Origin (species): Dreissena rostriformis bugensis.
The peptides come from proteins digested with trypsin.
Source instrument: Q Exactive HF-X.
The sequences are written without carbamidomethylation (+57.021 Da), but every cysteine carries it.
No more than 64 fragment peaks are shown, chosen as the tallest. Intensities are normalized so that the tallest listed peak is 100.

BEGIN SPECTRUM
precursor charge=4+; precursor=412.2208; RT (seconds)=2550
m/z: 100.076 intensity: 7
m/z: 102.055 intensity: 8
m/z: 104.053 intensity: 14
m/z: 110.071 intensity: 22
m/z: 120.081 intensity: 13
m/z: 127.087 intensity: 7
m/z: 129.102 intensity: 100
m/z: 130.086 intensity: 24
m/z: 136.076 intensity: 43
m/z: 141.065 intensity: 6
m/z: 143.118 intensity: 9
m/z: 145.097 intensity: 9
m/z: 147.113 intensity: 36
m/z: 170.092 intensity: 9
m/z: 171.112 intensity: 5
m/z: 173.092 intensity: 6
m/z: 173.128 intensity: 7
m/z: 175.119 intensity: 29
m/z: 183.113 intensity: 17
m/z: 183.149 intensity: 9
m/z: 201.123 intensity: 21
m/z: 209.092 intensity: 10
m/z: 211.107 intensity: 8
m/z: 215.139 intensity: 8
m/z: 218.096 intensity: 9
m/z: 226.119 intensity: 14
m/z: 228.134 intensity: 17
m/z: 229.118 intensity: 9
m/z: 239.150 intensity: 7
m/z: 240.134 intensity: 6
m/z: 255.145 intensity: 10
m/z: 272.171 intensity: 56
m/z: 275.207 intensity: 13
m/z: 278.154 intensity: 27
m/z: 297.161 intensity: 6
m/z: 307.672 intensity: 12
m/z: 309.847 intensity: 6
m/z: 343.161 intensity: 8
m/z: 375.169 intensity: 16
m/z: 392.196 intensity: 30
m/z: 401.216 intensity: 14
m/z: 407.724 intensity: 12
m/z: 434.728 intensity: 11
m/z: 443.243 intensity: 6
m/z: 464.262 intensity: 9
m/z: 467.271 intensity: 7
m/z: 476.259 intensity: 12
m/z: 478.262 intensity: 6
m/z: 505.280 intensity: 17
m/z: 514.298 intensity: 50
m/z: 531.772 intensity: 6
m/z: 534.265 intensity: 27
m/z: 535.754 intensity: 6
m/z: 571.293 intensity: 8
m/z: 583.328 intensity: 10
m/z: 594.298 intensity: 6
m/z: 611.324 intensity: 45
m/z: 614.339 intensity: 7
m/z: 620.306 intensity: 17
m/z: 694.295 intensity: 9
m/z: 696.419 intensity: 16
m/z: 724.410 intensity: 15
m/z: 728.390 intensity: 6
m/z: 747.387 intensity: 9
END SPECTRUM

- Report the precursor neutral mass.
  The expression (m/z − 1.00728) × 4 evaluates to 1644.854 Da.

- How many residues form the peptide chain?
  Peptide length = 14 residues.

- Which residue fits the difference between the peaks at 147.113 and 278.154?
  Delta = 131.041; match: methionine (M) (residue mass 131.040).

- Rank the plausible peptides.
  LNKQDKEVADLNMK
Confidence: 0.99

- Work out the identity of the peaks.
  129.102 y1-18 | 147.113 y1 | 392.196 y3 | 278.154 y2 | 130.086 y1-17 | 228.134 b2 | 620.306 y5 | 505.280 y4 | 375.169 y3-17 | 104.053 imm M | 571.293 b10(2+) | 211.107 b2-17 | 343.161 int. DLN | 102.055 imm E | 478.262 b8(2+)